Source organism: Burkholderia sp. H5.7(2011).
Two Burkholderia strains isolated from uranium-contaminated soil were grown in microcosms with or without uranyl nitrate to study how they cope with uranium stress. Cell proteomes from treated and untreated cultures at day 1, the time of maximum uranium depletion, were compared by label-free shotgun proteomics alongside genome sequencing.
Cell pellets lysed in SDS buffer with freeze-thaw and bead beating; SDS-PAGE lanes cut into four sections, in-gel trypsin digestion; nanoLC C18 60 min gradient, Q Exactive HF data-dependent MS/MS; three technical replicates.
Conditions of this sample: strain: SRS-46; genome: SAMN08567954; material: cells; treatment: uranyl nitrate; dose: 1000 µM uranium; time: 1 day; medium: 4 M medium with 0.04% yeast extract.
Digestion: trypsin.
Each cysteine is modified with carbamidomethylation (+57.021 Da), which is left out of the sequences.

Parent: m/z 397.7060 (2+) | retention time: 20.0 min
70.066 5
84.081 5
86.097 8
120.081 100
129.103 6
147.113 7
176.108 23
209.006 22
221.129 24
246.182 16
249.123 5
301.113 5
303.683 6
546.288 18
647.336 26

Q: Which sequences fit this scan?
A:
#1 FTNGEVK | 95%

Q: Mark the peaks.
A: imm K-17 = 84.081, imm F = 120.081, y1-18 = 129.103, y1 = 147.113, a2 = 221.129, y2 = 246.182, b2 = 249.123, internal NGE = 301.113, y5 = 546.288, y6 = 647.336

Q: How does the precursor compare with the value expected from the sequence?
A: From the calculated m/z, 397.7058, an error of +0.5 ppm follows.

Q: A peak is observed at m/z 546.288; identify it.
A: The ion y5 accounts for m/z 546.288: the last 5 residues (NGEVK), charge 1+.

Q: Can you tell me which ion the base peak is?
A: That's imm F at m/z 120.081, in other words the immonium ion of phenylalanine.